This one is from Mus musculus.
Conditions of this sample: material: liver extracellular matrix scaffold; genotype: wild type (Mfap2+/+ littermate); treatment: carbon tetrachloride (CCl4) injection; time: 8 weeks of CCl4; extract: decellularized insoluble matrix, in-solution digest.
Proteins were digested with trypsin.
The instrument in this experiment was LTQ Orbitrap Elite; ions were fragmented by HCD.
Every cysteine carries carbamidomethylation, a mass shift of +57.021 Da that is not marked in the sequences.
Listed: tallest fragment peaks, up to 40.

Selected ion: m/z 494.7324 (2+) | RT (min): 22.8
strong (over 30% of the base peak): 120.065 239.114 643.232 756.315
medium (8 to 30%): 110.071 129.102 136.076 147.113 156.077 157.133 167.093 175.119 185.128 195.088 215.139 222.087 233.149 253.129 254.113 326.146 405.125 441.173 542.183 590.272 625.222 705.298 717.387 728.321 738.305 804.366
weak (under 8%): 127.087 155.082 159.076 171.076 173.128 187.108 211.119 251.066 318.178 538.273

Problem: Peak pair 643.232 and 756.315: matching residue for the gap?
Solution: Peak-to-peak difference 113.083; matches leucine or isoleucine (L/I), residue mass 113.084.

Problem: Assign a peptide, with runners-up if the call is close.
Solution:
1) THSDSDILT - 0.99

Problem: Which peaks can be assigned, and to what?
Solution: y1 120.065 | y2 233.149 | b2 239.114 | b3 326.146 | b4 441.173 | b6 643.232 | b7 756.315 | y2-H2O 215.139 | b6-H2O 625.222 | b7-H2O 738.305 | a2 211.119 | a7 728.321 | int. SDSD 405.125 | imm(H) 110.071

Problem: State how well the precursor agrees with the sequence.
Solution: The calculated value is m/z 494.7327, and the resulting error is -0.7 ppm.

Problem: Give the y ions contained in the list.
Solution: y1 and y2.

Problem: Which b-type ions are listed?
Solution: b2, b3, b4, b6 and b7.

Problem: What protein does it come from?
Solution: Fibrinogen alpha chain (Fga, E9PV24), residues 486 to 494; the same sequence is also encoded elsewhere (other genes: 1).